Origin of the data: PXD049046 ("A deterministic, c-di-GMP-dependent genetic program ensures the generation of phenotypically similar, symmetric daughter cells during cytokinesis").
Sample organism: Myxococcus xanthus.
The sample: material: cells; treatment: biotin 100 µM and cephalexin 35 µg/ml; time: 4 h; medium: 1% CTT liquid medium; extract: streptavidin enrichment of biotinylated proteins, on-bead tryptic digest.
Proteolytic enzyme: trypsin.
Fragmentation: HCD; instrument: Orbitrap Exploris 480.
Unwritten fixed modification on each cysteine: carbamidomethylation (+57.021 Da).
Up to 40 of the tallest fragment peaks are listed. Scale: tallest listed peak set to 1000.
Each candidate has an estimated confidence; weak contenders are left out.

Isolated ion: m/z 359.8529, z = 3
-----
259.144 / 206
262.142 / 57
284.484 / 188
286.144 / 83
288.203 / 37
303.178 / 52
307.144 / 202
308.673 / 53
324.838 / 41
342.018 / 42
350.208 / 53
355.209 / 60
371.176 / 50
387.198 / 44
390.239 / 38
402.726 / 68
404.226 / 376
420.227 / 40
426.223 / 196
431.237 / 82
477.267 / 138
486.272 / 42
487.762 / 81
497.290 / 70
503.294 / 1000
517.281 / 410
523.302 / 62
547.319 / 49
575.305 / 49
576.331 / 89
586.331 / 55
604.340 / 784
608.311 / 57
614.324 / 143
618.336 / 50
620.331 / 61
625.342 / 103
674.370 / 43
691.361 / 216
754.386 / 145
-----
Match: DTGLDVSKDK (strong, 90%)
Mods: none
Formula: C44H76N12O19
Precursor error: +1.8 ppm
Share of listed intensity explained: 12%
Backbone bonds with an ion: 6 of 9
Source protein: Chaperone protein DnaK (dnaK, A0AAE6KSK2)
Protein's organism: Myxococcus xanthus
Residues whose order the peaks leave open: D1-T2, S7-K8, D9-K10
Marked peaks: {"y2": 262.142, "y7^2+": 402.726, "y8^2+": 431.237, "y4": 477.267, "y5": 576.331, "y6": 691.361}